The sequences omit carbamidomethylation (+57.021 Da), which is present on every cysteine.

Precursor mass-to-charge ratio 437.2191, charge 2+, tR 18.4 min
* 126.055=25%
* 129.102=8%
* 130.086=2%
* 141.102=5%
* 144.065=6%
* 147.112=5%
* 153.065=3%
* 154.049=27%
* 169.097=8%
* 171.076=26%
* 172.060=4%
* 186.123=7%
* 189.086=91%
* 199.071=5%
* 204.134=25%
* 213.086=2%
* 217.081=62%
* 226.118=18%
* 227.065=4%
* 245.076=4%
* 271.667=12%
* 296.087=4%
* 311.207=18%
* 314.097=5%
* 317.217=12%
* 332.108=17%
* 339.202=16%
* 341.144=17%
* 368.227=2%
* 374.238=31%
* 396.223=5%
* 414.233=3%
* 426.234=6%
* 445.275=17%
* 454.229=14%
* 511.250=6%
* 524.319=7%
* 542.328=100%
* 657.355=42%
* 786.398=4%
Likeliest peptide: SEDPAGLGK (confidence 99%)
PTMs: none
Calculated monoisotopic mass: 872.4240 Da
Share of listed intensity explained: 78%
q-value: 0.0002
Order taken from the database: none
Fragment assignments: 129.10 [y1-H2O], 130.09 [y1-NH3], 141.10 [internal PA-CO], 147.11 [y1], 169.10 [internal PA], 186.12 [y2-H2O], 189.09 [a2], 199.07 [b2-H2O], 204.13 [y2], 213.09 [internal DP], 217.08 [b2], 226.12 [internal PAG], 227.07 [internal ED-H2O], 245.08 [internal ED], 271.67 [y6^2], 314.10 [b3-H2O], 317.22 [y3], 332.11 [b3], 339.20 [internal PAGL], 341.14 [internal DPAG], 374.24 [y4], 396.22 [internal PAGLG], 445.28 [y5], 542.33 [y6], 657.36 [y7], 786.40 [y8]

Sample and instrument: The sample was prepared from Saccharomyces cerevisiae. Experimental condition: strain: BY4742 derivative; material: purified oligosaccharyltransferase complex; genotype: OST3 complex only (ost6 deletion, OST3 overexpression, OST4-1D4 tag); extract: tryptic peptides, EndoH deglycosylated. Proteolysis: trypsin. Measured on Q Exactive (HCD).